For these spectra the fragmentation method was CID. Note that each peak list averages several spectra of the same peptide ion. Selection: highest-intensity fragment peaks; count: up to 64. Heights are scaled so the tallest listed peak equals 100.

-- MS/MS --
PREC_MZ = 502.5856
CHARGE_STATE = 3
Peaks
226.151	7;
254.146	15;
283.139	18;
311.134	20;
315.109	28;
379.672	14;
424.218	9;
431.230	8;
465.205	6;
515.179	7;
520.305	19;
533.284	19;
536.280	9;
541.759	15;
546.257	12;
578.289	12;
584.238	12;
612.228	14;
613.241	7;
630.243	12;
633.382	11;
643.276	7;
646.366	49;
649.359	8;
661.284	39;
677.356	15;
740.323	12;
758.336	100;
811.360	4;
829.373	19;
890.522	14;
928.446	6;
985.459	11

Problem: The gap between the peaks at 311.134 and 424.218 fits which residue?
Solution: They sit 113.084 apart, and that matches leucine or isoleucine (L/I) (residue mass 113.084).

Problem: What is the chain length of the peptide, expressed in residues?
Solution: Peptide length = 13 residues.

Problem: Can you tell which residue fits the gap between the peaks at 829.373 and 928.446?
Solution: Difference 99.073, in line with valine (V) (residue mass 99.068).

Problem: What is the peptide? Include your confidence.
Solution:
#1 FYLPGVAPN(deam)DFHK, probability 99%

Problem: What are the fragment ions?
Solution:
y6	758.336
y5	661.284
b2	311.134
y7	829.373
a2	283.139
y10^2+	541.759
internal PGV	254.146
b6	677.356
y6^2+	379.672
internal PN(deam)DFH	612.228
y6-H2O	740.323
b5	578.289
y4	546.257
y9	985.459
b3	424.218
y3	431.230
a6	649.359
internal PN(deam)DFH isotope	613.241
y5-H2O	643.276
internal N(deam)DFH	515.179
y8	928.446
y7-H2O	811.360

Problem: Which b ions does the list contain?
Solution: b2, b3, b5 and b6.